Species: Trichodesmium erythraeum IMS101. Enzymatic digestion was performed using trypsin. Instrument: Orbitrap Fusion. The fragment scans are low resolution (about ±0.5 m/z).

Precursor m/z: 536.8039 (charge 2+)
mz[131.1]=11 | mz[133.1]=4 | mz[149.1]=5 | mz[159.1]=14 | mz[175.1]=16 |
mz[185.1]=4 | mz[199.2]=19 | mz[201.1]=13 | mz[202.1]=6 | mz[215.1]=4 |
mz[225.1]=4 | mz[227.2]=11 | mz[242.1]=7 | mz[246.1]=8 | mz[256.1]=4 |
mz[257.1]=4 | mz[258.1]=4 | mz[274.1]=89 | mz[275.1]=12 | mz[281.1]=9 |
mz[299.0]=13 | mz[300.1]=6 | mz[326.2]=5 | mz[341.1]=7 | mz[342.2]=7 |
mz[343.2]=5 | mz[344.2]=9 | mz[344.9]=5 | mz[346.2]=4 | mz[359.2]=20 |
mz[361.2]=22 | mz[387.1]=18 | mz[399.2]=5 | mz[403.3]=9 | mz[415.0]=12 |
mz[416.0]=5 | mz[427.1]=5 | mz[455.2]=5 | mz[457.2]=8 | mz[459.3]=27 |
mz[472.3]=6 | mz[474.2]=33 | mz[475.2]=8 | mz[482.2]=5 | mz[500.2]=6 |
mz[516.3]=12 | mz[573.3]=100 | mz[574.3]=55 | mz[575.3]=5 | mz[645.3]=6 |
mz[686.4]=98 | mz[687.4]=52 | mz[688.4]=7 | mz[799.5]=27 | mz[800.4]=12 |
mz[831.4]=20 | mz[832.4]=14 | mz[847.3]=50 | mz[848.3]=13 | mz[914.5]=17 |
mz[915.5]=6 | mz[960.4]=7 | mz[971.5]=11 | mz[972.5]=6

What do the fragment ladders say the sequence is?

The precursor at m/z 536.8039, charge 2+, has a neutral mass of 1071.593 Da.

Series: y; read from: C-terminus; start: water plus a proton (19.018):
y1 175.1: +156.1 = R
y? 361.2: +186.1 = possibly W, or A + D, or E + G, or S + V (order not shown)
y? 474.2: +113.0 = L/I
y? 573.3: +99.1 = V
y? 686.4: +113.1 = L/I
y? 799.5: +113.1 = L/I
y? 914.5: +115.0 = D
y? 971.5: +57.0 = G
What is left from the last y ion to MH+: 101.1 = T

b ions read from the N-terminal end; the starting point is a proton (1.007):
b2 159.1: +158.1 = possibly A + S, or G + T (order not shown)
b3 274.1: +115.0 = D
b4 387.1: +113.0 = L/I
b5 500.2: +113.1 = L/I

From these steps alone: TGDLLVL[186.1 Da]R. I and L are not distinguished.

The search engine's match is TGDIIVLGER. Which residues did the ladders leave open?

186.1: GE, 186.064 by calculation
Its calculated mass is 1071.592 Da, and the precursor gives 1071.593.

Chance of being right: 99%
Peak labels: y5 at 573.3 | y6 at 686.4 | b3 at 274.1 | y6 iso1 at 687.4 | y4 at 474.2 | y7 at 799.5 | y3 at 361.2 | a4 at 359.2 | b4 at 387.1 | y8 at 914.5 | y1 at 175.1 | b2 at 159.1 | y7 iso1 at 800.4 | y9 at 971.5 | a2 at 131.1 | y3-NH3 or y6++ at 344.2 | y4-NH3 at 457.2 | a3 at 246.1 | y4 iso1 at 475.2 | y8 iso1 at 915.5 | a5 at 472.3 | b5 at 500.2 | y9 iso1 at 972.5 | b5-H2O at 482.2 | b3-H2O at 256.1